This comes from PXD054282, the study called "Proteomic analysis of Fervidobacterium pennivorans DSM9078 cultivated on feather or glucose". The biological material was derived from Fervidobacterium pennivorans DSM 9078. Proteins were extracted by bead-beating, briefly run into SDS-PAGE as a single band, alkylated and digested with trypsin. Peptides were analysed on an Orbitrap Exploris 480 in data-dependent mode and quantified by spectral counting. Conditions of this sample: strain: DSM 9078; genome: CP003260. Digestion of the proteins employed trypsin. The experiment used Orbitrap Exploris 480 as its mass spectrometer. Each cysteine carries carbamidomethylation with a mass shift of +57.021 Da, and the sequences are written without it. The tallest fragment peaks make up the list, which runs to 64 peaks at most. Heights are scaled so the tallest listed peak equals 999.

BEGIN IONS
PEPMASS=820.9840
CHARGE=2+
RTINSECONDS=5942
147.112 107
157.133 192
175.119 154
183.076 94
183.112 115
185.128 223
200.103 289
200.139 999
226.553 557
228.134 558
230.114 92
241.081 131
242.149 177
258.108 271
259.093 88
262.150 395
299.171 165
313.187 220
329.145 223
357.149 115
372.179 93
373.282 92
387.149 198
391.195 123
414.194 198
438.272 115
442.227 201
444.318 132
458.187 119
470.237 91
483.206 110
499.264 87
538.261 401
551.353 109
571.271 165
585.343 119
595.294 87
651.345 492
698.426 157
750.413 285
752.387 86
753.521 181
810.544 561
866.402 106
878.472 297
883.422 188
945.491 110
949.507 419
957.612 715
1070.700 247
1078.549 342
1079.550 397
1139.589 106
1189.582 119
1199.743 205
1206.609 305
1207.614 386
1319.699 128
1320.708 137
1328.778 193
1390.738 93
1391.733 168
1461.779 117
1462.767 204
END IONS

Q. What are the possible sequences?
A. IAQEEIFGPVLAIIK (0.99)

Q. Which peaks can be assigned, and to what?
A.
y(1)	147.112
a(2)	157.133
b(2)	185.128
b(3)	313.187
int. AQE	329.145
int. EEI	372.179
y(3)	373.282
int. QEE	387.149
b(4)	442.227
y(4)	444.318
int. AQEE	458.187
b(5)	571.271
y(7)	753.521
y(8)	810.544
y(9)	957.612
y(10)	1070.700
y(11)	1199.743
y(12)	1328.778

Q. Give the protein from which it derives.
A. L-glutamate gamma-semialdehyde dehydrogenase (Ferpe_1995, H9UEV0), residues 421 to 435.